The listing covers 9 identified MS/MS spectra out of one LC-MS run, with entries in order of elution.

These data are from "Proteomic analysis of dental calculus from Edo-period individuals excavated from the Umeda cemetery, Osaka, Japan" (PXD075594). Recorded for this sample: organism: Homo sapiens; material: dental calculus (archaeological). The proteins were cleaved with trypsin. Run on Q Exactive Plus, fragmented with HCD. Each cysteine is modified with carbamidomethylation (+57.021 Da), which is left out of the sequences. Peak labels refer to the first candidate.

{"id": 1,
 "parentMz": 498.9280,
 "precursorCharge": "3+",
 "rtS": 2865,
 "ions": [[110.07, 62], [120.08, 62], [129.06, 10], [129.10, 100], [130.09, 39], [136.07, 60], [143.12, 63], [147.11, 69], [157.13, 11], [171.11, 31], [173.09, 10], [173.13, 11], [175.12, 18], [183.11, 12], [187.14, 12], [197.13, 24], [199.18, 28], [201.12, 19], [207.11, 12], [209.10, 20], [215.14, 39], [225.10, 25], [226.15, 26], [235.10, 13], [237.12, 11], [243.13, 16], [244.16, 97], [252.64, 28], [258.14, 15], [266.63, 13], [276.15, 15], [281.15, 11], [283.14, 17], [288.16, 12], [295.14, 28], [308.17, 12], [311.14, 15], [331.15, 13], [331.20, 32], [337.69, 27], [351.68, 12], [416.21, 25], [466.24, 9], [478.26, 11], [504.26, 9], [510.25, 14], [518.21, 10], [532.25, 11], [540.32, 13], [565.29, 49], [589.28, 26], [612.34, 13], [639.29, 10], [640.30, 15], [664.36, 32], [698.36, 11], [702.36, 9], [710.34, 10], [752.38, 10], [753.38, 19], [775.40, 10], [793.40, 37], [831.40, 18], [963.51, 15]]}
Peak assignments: y1 +K = 147.11 | y2 +P = 244.16 | y3 +S = 331.20 | y4 +F = 478.26 | y5 +S = 565.29 | y6 +V = 664.36 | y7 +E = 793.40 | y9 +GI = 963.51 | y13²⁺ = 698.36 | b2 +VA = 171.11 | b3 +H = 308.17 | b5²⁺ +SH = 266.63 | b6 +G = 589.28 | b6²⁺ = 295.14 | b7 +I = 702.36 | b7²⁺ = 351.68 | b8 +E = 831.40 | b8²⁺ = 416.21 | y1-H2O = 129.10 | y1-NH3 = 130.09 | y2-H2O = 226.15 | y7-H2O = 775.40 | a2 = 143.12 | internal SF-CO = 207.11 | internal AH = 209.10 | internal IE-CO = 215.14 | internal HS = 225.10 | internal SF = 235.10 | internal IE = 243.13 | imm(H) = 110.07 | imm(F) = 120.08
Likeliest peptide: VAHSHGIEVSFSPK - 99%

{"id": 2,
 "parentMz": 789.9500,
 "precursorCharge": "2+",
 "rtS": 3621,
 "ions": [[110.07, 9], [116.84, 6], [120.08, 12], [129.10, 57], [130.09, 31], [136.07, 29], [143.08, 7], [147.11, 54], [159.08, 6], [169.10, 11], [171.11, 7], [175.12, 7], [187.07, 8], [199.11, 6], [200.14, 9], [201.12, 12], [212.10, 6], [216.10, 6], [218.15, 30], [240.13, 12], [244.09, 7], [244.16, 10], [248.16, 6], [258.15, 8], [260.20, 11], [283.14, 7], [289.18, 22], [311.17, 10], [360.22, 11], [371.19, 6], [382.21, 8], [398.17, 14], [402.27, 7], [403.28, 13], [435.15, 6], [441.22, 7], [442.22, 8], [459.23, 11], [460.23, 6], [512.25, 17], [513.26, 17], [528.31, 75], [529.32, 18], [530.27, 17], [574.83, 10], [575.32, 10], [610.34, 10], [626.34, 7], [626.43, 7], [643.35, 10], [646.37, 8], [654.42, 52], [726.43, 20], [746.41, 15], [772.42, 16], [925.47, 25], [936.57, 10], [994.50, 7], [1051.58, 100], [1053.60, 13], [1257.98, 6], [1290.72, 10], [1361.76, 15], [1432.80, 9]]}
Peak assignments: y1 +K = 147.11 | y2 +A = 218.15 | y3 +A = 289.18 | y4 +A = 360.22 | y6 +PA = 528.31 | y7 +D = 643.35 | y10 +PGQ = 925.47 | b6 = 654.42 | b9 +PGQ = 936.57 | b10 +D = 1051.58 | b11²⁺ +P = 574.83 | b12²⁺ +A = 610.34 | b13 +A = 1290.72 | b14 +A = 1361.76 | b15 +A = 1432.80 | y1-H2O = 129.10 | y1-NH3 = 130.09 | y2-H2O = 200.14 | y2-NH3 = 201.12 | b2-H2O = 169.10 | a6 = 626.43 | internal AA = 143.08 | internal QD-CO = 216.10 | internal PAA = 240.13 | internal QD = 244.09 | internal PGQ = 283.14 | internal PAAA = 311.17 | internal VPGQ = 382.21 | internal PGQD = 398.17 | b11²⁺ isotope = 575.32
Likeliest peptide: VSVRLVPGQDPAAAAK - 99%

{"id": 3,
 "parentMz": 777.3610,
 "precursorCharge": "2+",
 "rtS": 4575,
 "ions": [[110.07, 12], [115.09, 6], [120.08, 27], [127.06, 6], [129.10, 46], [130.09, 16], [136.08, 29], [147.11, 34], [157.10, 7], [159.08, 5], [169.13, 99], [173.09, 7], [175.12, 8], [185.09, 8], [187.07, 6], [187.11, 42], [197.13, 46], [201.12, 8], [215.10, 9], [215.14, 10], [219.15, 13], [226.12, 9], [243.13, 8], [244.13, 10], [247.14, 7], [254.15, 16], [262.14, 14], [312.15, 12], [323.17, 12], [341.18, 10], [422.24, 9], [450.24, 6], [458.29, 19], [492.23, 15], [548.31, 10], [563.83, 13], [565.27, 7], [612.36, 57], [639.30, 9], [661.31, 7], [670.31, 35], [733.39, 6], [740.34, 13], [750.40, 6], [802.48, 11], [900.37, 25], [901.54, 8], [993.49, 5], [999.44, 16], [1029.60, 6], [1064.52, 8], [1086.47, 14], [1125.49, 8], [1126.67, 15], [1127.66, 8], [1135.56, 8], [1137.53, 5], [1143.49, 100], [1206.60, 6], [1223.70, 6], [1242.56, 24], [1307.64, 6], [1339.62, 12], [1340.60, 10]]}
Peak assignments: y1 +K = 147.11 | y2 +D = 262.14 | y4 +TE = 492.23 | y5 +F = 639.30 | y6 +T = 740.34 | y7 +C = 900.37 | y8 +V = 999.44 | y9 +S = 1086.47 | y10 +G = 1143.49 | y11 +V = 1242.56 | y12 +P = 1339.62 | y12²⁺ = 670.31 | b2 +DV = 215.10 | b3 +P = 312.15 | y1-H2O = 129.10 | y1-NH3 = 130.09 | y2-H2O = 244.13 | y10-H2O = 1125.49 | y12-H2O²⁺ = 661.31 | b5-H2O = 450.24 | a2 = 187.11 | internal VG = 157.10 | internal VP-CO = 169.13 | internal VP = 197.13 | internal PVG = 254.15 | internal PVGS = 341.18 | imm(F) = 120.08
Likeliest peptide: DVPVGSVCTFTEDK - 99%

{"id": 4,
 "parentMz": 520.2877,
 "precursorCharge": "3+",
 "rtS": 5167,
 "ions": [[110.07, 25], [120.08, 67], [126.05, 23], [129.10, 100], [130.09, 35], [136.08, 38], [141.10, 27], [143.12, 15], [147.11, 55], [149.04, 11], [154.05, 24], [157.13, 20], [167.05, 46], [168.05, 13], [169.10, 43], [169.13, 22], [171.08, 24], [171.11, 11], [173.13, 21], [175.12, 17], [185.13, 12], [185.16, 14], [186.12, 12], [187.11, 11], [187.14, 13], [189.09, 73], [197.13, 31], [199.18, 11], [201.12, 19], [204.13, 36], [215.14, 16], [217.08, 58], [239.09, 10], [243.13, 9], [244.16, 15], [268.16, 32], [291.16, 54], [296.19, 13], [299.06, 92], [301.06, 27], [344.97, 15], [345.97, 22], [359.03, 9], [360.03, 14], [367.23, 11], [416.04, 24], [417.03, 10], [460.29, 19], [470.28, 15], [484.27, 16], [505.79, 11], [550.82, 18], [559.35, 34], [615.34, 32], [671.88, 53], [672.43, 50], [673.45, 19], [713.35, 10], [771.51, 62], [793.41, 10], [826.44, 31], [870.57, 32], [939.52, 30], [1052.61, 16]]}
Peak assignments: y1 +K = 147.11 | y2 +G = 204.13 | y3 +S = 291.16 | y10²⁺ = 550.82 | y11²⁺ +E = 615.34 | y12²⁺ +L = 671.88 | b2 +SE = 217.08 | y1-H2O = 129.10 | y1-NH3 = 130.09 | y2-H2O = 186.12 | y2-NH3 = 187.11 | a2 = 189.09
Likeliest peptide: SELEQIRADIISGK - 90%

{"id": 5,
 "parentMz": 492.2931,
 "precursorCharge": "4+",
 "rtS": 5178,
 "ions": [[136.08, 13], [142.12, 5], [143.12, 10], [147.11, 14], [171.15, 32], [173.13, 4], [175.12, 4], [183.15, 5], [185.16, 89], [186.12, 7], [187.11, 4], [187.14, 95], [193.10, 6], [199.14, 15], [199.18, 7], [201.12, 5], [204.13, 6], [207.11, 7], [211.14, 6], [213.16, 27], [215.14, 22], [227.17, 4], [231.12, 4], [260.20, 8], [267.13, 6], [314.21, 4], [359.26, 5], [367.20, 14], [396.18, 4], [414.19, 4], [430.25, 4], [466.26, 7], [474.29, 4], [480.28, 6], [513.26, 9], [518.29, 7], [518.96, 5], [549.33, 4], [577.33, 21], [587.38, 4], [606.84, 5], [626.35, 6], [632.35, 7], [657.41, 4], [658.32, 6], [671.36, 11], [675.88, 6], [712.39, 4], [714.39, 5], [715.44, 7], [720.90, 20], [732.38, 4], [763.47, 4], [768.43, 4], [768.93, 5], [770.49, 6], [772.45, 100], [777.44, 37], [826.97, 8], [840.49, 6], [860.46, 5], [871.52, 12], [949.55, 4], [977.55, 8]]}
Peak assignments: y1 +K = 147.11 | y2 +G = 204.13 | y3 +Y = 367.20 | y4 +L = 480.28 | y5 +P = 577.33 | y6 +H = 714.39 | y9²⁺ +RVK = 549.33 | y10²⁺ +D = 606.84 | y11²⁺ +E = 671.36 | y12²⁺ +V = 720.90 | y13²⁺ +L = 777.44 | y14²⁺ +V = 826.97 | b2 +TI = 215.14 | b3 +V = 314.21 | y2-H2O = 186.12 | y2-NH3 = 187.11 | y12-NH3²⁺ = 712.39 | y13-H2O²⁺ = 768.43 | a2 = 187.14 | imm(Y) = 136.08 | y13-H2O²⁺ isotope = 768.93
Likeliest peptide: TIVVLVEDRVKHPLYGK - 99%

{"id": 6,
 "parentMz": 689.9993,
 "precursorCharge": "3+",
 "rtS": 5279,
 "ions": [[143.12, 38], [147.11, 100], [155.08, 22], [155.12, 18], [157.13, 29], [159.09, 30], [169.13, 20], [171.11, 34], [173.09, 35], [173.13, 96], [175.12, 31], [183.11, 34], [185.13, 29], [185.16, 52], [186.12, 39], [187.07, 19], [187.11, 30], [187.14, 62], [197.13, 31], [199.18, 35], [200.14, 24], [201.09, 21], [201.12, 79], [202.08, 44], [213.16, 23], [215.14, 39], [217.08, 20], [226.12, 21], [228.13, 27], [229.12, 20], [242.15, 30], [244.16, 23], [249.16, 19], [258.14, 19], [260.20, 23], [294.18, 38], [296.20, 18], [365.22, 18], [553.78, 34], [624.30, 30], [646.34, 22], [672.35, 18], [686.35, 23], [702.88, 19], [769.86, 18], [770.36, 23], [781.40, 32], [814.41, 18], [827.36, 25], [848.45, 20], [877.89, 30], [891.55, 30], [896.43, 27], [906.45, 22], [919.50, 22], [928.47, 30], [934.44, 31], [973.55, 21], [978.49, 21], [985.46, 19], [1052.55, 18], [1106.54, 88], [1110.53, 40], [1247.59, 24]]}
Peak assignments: y1 +K = 147.11 | y2 +F = 294.18 | y3 +A = 365.22 | y3²⁺ = 183.11 | y7 = 781.40 | y8 +D = 896.43 | y10 +DV = 1110.53 | y11 +H = 1247.59 | y11²⁺ = 624.30 | y14²⁺ +GAY = 769.86 | y15²⁺ +D = 827.36 | y16²⁺ +T = 877.89 | y17²⁺ +L = 934.44 | b2 +VT = 201.12 | b3-H2O = 296.20 | a2 = 173.13 | y14²⁺ isotope = 770.36
Likeliest peptide: VTLTDGAYHDVDSSELAFK - 99%

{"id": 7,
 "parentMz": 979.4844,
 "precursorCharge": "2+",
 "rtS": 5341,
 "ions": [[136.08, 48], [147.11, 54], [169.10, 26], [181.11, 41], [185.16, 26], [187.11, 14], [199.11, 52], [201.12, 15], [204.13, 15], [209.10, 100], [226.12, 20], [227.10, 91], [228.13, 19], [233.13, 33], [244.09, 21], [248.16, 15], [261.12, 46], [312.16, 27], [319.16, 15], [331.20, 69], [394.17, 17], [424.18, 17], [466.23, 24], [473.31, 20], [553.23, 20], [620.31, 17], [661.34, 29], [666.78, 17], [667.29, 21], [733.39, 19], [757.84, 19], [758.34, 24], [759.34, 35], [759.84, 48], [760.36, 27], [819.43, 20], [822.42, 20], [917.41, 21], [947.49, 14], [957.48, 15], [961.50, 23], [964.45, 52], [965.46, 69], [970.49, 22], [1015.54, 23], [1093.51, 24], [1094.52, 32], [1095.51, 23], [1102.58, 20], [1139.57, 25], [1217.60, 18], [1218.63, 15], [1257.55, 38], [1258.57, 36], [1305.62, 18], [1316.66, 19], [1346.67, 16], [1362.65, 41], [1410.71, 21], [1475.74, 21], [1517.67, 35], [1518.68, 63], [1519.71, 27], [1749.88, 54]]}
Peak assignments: y1 +K = 147.11 | y3 +PS = 331.20 | y6 +GCI = 661.34 | y12 = 1305.62 | y13 +G = 1362.65 | y14 +L = 1475.74 | y16²⁺ +PA = 822.42 | b5-NH3 = 394.17 | precursor-NH3²⁺ = 970.49
Likeliest peptide: AGNAPALGGTCLNVGCIPSK with an M+1 precursor - 85% or none of these - 15%

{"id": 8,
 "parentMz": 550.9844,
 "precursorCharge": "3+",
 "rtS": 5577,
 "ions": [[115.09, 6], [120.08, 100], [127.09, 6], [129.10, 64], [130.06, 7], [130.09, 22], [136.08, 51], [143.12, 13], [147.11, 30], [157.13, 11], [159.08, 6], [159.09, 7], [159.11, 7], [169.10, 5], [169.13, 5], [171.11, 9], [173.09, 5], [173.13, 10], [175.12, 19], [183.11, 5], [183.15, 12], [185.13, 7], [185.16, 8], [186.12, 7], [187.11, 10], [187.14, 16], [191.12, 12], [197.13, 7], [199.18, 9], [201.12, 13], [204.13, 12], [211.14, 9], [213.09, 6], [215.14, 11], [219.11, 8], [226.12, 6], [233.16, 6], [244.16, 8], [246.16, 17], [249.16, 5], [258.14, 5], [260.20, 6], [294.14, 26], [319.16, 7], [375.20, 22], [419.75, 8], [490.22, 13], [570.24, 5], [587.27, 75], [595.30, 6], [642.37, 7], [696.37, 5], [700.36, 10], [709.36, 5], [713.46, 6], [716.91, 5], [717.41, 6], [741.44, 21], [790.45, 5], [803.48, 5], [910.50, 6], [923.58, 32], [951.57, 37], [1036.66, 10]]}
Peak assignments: y1 +R = 175.12 | y2 +A = 246.16 | y3 +E = 375.20 | y4 +D = 490.22 | y5 +P = 587.27 | y5²⁺ = 294.14 | y6 +I = 700.36 | y8 +PI = 910.50 | y13²⁺ = 716.91 | y14²⁺ +F = 790.45 | b2 +AF = 219.11 | b6 = 642.37 | b7 +V = 741.44 | b8²⁺ +P = 419.75 | b9 +I = 951.57 | y5-NH3 = 570.24 | a2 = 191.12 | a9 = 923.58 | internal AP = 169.10 | internal VP-CO = 169.13 | internal PI-CO = 183.15 | internal VP = 197.13 | internal PI = 211.14 | internal PD = 213.09 | imm(F) = 120.08 | y13²⁺ isotope = 717.41
Likeliest peptide: AFAPRVVPIIPDEAR - 99%

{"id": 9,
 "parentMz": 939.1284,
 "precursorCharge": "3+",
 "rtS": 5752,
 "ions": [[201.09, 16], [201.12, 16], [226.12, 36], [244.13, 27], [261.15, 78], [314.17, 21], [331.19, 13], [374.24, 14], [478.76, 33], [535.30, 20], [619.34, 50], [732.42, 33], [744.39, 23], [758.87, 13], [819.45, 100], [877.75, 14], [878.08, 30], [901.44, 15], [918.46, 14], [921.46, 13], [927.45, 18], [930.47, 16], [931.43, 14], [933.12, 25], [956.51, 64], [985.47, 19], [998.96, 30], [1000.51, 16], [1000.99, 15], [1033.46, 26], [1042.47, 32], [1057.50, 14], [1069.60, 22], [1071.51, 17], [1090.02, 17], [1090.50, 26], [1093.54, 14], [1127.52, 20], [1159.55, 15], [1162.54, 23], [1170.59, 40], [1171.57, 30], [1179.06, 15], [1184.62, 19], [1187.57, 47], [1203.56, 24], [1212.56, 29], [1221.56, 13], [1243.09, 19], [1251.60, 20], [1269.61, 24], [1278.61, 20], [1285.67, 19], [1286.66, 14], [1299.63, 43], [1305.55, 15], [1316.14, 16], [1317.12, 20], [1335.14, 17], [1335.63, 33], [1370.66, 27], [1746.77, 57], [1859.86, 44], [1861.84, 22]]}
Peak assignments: y2 +NK = 261.15 | y3 +L = 374.24 | y6 +GST = 619.34 | y7 +I = 732.42 | y8 +S = 819.45 | y9 +H = 956.51 | y9²⁺ = 478.76 | y10 +L = 1069.60 | y10²⁺ = 535.30 | y11 +D = 1184.62 | y12 +T = 1285.67 | y14²⁺ +AC = 758.87 | y18²⁺ = 1000.51 | y20²⁺ +AD = 1093.54 | y22²⁺ +GM = 1187.57 | y23²⁺ +Q = 1251.60 | y24³⁺ +E = 877.75 | b3 +LAE = 314.17 | b11 = 1170.59 | b12 +E = 1299.63 | b13 +A = 1370.66 | b16 +CTD = 1746.77 | b17 +L = 1859.86 | b18²⁺ +H = 998.96 | b19²⁺ +S = 1042.47 | b21²⁺ +IG = 1127.52 | b23²⁺ +ST = 1221.56 | y2-NH3 = 244.13 | y22-NH3²⁺ = 1179.06 | y23-NH3²⁺ = 1243.09 | b19-H2O²⁺ = 1033.46 | b20-H2O²⁺ = 1090.02 | b20-NH3²⁺ = 1090.50 | b23-H2O²⁺ = 1212.56 | b24-NH3²⁺ = 1269.61 | precursor-H2O³⁺ = 933.12 | internal AE = 201.09 | internal SI = 201.12 | y24³⁺ isotope = 878.08
Likeliest peptide: LAEQGMADRVVEACTDLHSIGSTLNK - 99%